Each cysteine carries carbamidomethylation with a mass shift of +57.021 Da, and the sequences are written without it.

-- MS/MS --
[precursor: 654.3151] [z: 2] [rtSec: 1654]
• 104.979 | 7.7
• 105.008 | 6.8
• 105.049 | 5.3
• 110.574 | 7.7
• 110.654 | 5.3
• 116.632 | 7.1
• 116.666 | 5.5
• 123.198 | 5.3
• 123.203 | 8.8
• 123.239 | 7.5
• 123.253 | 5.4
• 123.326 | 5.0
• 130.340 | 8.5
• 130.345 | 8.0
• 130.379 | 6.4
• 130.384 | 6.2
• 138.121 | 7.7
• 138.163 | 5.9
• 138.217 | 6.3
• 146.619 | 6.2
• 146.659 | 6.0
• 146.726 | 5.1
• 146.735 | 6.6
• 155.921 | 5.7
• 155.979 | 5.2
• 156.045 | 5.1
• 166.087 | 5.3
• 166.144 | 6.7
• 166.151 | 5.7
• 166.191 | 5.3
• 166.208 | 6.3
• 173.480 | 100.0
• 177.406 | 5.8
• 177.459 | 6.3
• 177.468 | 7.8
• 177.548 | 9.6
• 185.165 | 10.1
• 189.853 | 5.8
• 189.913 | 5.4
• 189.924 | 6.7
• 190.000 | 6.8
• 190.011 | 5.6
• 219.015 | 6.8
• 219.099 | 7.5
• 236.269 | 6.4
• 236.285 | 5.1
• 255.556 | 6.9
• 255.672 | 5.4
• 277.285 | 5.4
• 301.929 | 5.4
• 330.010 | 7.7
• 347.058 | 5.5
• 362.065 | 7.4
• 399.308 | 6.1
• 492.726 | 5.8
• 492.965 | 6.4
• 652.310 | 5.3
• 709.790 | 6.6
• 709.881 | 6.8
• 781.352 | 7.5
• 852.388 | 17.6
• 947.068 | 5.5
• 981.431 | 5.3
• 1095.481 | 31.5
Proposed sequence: IVNEAEAYRNE [0.90]
Formula: C55H86N16O21
Mass error: +0.2 ppm
Intensity explained: 14%
Backbone bonds with an ion: 5 of 10
Protein: Protein HflK (DVU_0684, Q72E94)
Position in protein: 268-278
Measured neutral mass: 1306.616 Da
Specificity: one end was not made by the enzyme
Order not fixed by the main ion series: I1-V2, A7-E11
Peak assignments: y5 at 652.310, y6 +E at 781.352, y7 +A at 852.388, y8 +E at 981.431, y9 +N at 1095.481, a2 at 185.165

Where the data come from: Material from Nitratidesulfovibrio vulgaris str. Hildenborough was analysed. The sample: strain: Hildenborough DSM 644; material: whole cell pellet; treatment: no sulfamethoxazole; dose: 0 µM; medium: hydrogen, acetate, sulfate; time: day 31, late stationary phase; extract: tryptic digest of crude extract. Digestion enzyme: trypsin. The instrument was Orbitrap Fusion, and the fragmentation method was HCD.